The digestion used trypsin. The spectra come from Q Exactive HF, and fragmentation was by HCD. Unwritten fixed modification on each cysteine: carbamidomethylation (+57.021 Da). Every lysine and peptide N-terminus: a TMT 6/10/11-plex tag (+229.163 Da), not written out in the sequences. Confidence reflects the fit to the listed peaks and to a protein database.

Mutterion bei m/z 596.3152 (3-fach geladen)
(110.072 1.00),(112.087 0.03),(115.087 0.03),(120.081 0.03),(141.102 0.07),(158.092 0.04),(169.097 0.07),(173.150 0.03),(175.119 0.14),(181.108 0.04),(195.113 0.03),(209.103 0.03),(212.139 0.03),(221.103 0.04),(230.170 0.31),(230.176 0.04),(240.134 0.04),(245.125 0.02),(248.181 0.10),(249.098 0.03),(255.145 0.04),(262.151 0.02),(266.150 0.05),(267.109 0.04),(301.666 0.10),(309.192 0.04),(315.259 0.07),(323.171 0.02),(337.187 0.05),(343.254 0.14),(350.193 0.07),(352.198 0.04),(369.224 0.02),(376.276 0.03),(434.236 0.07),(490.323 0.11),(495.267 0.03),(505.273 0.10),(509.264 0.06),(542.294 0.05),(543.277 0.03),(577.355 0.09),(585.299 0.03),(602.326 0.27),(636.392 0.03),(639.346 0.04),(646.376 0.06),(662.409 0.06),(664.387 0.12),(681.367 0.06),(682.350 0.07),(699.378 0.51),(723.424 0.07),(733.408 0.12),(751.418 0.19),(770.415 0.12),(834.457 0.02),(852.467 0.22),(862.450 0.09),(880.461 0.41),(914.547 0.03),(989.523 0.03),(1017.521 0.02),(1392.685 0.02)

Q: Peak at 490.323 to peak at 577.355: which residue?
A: The separation is 87.032, consistent with serine (S) at residue mass 87.032.

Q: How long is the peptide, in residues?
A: Its length is 15 residues.

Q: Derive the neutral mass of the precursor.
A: 1785.924 Da [(m/z − 1.00728) × 3].

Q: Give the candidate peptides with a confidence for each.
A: IFSSSEHAPPAATSR (0.99)

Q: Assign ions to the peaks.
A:
| m/z | ion |
|---|---|
| 110.072 | H immonium |
| 112.087 | R-NH3 immonium |
| 120.081 | F immonium |
| 141.102 | AP-CO internal |
| 158.092 | y1-NH3 |
| 169.097 | AP internal |
| 175.119 | y1 |
| 181.108 | HA-CO internal |
| 195.113 | PP internal |
| 209.103 | HA internal |
| 230.170 | whole tag |
| 240.134 | PAA internal |
| 245.125 | y2-NH3 |
| 249.098 | EH-H2O internal |
| 262.151 | y2 |
| 266.150 | APP internal |
| 267.109 | EH internal |
| 301.666 | y6^2 |
| 315.259 | a1 |
| 337.187 | APPA internal |
| 343.254 | b1 |
| 350.193 | y7^2 |
| 434.236 | y4 |
| 490.323 | b2 |
| 505.273 | y5 |
| 509.264 | b7^2 |
| 577.355 | b3 |
| 585.299 | y6-NH3 |
| 602.326 | y6 |
| 636.392 | a4 |
| 646.376 | b4-H2O |
| 664.387 | b4 |
| 681.367 | y7-H2O |
| 682.350 | y7-NH3 |
| 699.378 | y7 |
| 723.424 | a5 |
| 733.408 | b5-H2O |
| 751.418 | b5 |
| 770.415 | y8 |
| 852.467 | a6 |
| 862.450 | b6-H2O |
| 880.461 | b6 |
| 989.523 | a7 |
| 1017.521 | b7 |

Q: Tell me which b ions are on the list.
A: b1, b2, b3, b4, b5, b6 and b7.

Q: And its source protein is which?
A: E3 ubiquitin-protein ligase RNF123 (RNF123, Q5XPI4), residues 42 to 56.